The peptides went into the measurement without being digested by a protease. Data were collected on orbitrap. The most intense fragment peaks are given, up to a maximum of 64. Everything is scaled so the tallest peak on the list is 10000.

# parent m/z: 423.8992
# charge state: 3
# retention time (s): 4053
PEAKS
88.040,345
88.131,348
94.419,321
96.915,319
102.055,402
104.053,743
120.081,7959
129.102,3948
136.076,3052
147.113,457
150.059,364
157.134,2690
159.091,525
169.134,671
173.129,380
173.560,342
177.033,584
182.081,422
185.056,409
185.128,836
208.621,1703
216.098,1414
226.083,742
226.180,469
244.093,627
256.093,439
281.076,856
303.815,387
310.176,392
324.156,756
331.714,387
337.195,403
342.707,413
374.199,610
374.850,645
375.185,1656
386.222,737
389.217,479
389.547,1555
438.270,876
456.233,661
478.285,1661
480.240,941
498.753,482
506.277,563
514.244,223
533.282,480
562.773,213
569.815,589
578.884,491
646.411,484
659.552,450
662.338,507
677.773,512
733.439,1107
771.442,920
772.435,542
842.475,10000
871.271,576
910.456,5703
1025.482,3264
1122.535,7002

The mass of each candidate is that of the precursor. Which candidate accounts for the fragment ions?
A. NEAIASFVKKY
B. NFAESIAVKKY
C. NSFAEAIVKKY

Pick A, NEAIASFVKKY.

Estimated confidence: 99%
Fragment matches:
842.475,y7+
120.081,imm F
136.076,imm Y
478.285,y8++
216.098,a2+
771.442,y6+
438.270,y3+
226.083,b2-H2O+
386.222,y6++
244.093,b2+
569.815,y10-NH3++
182.081,y1+
342.707,y5++
102.055,imm E
310.176,y2+